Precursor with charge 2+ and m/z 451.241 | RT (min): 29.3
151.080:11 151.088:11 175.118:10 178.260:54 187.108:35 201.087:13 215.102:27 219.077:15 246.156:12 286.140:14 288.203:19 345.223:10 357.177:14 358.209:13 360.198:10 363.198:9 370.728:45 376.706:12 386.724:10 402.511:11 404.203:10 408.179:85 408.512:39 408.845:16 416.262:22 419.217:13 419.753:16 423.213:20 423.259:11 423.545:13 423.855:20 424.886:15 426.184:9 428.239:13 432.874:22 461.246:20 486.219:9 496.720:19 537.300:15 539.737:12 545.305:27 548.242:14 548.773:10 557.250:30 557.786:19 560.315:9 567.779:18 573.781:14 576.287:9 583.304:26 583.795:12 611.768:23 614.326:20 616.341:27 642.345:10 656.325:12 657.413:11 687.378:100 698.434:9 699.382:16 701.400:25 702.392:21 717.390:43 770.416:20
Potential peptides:
  DVAAEAVAR (prob. 0.99)
Formula: C37H64N12O14
Calculated mass: 900.4665 Da
Share of listed intensity explained: 27%
From protein: Protein O-mannosyl-transferase 2 (POMT2, Q9UKY4)
Labelled peaks: 175.118 [y1], 187.108 [a2], 215.102 [b2], 246.156 [y2], 286.140 [b3], 345.223 [y3], 357.177 [b4], 416.262 [y4], 486.219 [b5], 545.305 [y5], 557.250 [b6], 616.341 [y6], 656.325 [b7], 687.378 [y7]

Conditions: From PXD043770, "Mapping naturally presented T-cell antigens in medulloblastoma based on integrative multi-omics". The sample derives from Homo sapiens. The sample: material: brain tumor tissue; clinical group: medulloblastoma; extract: HLA class I immunoprecipitation (W6/32). The peptides were analyzed without enzymatic digestion. The mass spectrometer used was Orbitrap Fusion Lumos, with CID as the fragmentation method.